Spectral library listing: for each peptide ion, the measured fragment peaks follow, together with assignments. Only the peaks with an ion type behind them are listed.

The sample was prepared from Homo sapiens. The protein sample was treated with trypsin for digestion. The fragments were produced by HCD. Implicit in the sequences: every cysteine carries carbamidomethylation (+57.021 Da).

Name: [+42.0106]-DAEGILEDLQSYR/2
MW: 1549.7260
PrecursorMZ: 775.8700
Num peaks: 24
175.118 12 y1
201.086 26 a2
211.071 18 b2-H2O
215.137 3 internal LE-CO
229.081 29 b2
243.132 7 internal LE
330.129 7 a3
338.181 3 y2
340.111 10 b3-H2O
358.123 35 b3
397.134 10 b4-H2O
415.144 68 b4
425.210 11 y3
500.230 6 a5
528.227 16 b5
553.270 8 y4
666.354 30 y5
781.377 23 y6
892.414 3 y7-H2O
910.422 36 y7
1023.507 100 y8
1136.591 11 y9
1193.608 39 y10
1322.655 6 y11
Match confidence: 99%

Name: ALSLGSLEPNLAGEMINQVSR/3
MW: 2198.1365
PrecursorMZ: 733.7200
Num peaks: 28
102.055 22 imm. E
104.053 22 imm. M
157.134 59 a2
171.113 17 internal LG
173.129 41 internal LS-CO
175.119 52 y1
185.129 57 b2
187.072 22 internal GE
201.124 33 internal LS
212.103 46 internal PN
242.151 21 internal LAG
254.150 35 b3-H2O
262.150 37 y2
272.160 32 b3
325.188 26 internal PNL
361.219 25 y3
367.234 25 b4-H2O
489.277 20 y4
582.289 16 internal PNLAGE
603.322 100 y5
714.866 19 y13^2
716.405 64 y6
753.412 23 b8-H2O
771.426 20 b8
847.445 56 y7
982.516 31 b10
1033.510 97 y9
1104.544 35 y10
Match confidence: 99%